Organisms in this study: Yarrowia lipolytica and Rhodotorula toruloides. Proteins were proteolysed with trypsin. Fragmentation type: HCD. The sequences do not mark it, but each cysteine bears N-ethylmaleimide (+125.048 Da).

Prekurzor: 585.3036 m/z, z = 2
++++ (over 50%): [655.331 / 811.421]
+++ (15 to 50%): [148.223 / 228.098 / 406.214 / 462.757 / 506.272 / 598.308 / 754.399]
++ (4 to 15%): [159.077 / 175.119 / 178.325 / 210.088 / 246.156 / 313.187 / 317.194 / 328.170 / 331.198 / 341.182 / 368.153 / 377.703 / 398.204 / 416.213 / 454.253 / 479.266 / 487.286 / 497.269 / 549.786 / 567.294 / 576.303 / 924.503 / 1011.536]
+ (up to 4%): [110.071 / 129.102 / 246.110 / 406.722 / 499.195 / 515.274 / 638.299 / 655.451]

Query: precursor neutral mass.
1168.593 Da, which is the difference m/z − 1.00728 multiplied by 2.

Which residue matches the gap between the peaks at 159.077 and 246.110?
The observed gap, 87.033, agrees with the residue mass of serine (S), 87.032.

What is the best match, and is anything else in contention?
* ASSLGVGGSHAAR, 0.99

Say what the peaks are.
Imm-H 110.071
b2 159.077
y1 175.119
b3-18 228.098
b3 246.110
y2 246.156
y3 317.194
y7^2+ 328.170
b4-18 341.182
y8^2+ 377.703
b5-18 398.204
y9^2+ 406.214
b5 416.213
y4 454.253
y10^2+ 462.757
b6-18 497.269
y11^2+ 506.272
y12^2+ 549.786
precursor-18^2+ 576.303
y6 598.308
y7-17 638.299
y7 655.331
y8 754.399
y9 811.421
y10 924.503
y11 1011.536

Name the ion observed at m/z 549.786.
The peak at m/z 549.786 is assigned to y12^2+, which represents the last 12 residues (SSLGVGGSHAAR), charge 2+.

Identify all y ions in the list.
y1, y2, y3, y4, y6, y7, y8, y9, y10, y11 and y12.